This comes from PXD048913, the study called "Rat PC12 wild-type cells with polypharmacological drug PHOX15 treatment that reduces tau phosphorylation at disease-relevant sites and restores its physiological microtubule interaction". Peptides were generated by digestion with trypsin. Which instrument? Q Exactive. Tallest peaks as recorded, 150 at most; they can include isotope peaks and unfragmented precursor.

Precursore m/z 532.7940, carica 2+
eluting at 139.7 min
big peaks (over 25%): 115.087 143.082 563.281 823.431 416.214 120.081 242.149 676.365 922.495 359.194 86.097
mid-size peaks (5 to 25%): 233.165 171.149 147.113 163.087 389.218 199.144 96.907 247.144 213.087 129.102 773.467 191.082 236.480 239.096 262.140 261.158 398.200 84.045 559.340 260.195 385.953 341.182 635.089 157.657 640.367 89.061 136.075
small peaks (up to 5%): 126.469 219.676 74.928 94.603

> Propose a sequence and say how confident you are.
{"(carb)-VVFIFGPDK": "85%"}

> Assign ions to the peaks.
  86.097 immonium L/I
  115.087 a1
  120.081 immonium F
  129.102 y1-H2O
  143.082 b1
  147.113 y1
  213.087 int(PD)
  233.165 int(FI-CO)
  242.149 b2
  247.144 int(VF)
  261.158 int(FI)
  262.140 y2
  341.182 y3-H2O
  359.194 y3
  389.218 b3
  398.200 y4-H2O
  416.214 y4
  563.281 y5
  676.365 y6
  823.431 y7
  922.495 y8

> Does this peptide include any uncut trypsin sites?
Missed cleavages: none.

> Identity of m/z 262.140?
Identity of m/z 262.140: y2 - the last 2 residues (DK), charge 1+.

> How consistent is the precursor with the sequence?
Against the calculated m/z of 532.7924, the error is +3.0 ppm.